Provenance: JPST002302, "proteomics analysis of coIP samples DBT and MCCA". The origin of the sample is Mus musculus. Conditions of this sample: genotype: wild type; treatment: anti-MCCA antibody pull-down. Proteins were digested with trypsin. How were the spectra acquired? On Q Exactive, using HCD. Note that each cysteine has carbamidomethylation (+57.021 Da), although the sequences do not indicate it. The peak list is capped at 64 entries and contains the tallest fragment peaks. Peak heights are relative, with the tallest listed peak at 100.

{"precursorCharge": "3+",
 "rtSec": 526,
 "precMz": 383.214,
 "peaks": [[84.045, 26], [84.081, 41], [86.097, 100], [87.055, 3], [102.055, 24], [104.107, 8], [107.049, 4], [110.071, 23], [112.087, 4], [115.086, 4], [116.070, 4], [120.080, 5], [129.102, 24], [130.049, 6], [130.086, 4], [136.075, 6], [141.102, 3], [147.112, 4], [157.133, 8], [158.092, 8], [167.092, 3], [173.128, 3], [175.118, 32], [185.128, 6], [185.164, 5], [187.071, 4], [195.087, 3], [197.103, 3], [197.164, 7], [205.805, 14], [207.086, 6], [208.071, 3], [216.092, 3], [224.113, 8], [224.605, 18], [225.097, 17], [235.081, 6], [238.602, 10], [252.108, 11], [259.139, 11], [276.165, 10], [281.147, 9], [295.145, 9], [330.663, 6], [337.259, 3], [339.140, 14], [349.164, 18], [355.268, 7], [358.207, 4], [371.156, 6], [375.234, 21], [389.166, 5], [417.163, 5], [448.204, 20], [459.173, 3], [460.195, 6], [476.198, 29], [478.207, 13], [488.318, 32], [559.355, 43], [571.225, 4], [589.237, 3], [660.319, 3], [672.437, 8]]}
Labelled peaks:
- Imm-L/I, 86.097
- y5, 559.355
- y1, 175.118
- y4, 488.318
- b4, 476.198
- Imm-H, 110.071
- y3, 375.234
- a4, 448.204
- b2, 225.097
- b3, 339.140
- y2-NH3, 259.139
- internal-HN, 252.108
- b4++, 238.602
- y2, 276.165
- b5++, 295.145
- y6, 672.437
- y1-NH3, 158.092
- internal-HN-CO, 224.113
- internal-LA-CO, 157.133
- b6++, 330.663
- internal-LA, 185.128
- b2-H2O, 207.086
- internal-HNH, 389.166
- y3-NH3, 358.207
- Imm-R-NH3, 112.087
- Imm-N, 87.055
- b4-NH3, 459.173
- a2, 197.103
- b6, 660.319
Peptide: SHNHLALVTR, probability 0.99
Mods: none; Bonds covered: 8 of 9; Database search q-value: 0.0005; Taxon: Mus musculus; Neutral mass: 1146.620 Da; Stretches of unproven order: S1-H2